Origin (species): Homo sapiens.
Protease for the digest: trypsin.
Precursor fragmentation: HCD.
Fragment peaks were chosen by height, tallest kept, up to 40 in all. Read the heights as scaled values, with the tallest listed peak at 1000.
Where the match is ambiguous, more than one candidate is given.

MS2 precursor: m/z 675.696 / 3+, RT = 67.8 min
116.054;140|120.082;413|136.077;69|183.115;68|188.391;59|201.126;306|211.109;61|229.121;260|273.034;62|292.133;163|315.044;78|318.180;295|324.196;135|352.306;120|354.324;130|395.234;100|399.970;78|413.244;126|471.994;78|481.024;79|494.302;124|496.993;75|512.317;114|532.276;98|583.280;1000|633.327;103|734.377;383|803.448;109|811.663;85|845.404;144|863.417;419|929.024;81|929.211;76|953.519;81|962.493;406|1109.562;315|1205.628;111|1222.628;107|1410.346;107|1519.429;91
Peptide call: EVIAVYQLFVETTDVNGK, 99%
Calculated monoisotopic mass: 2024.0466 Da | Share of listed intensity explained: 64% | Protein's organism: Homo sapiens
Ion assignments: 120.082: immonium F, 136.077: immonium Y, 201.126: a(2)+, 211.109: b(2)-H2O+, 229.121: b(2)+, 292.133: int(YQ), 318.180: y(3)+, 324.196: b(3)-H2O+, 395.234: b(4)-H2O+, 413.244: b(4)+, 494.302: b(5)-H2O+, 512.317: b(5)+, 532.276: y(5)+, 633.327: y(6)+, 734.377: y(7)+, 803.448: b(7)+, 845.404: y(8)-H2O+, 863.417: y(8)+, 962.493: y(9)+, 1109.562: y(10)+, 1205.628: y(11)-NH3+, 1222.628: y(11)+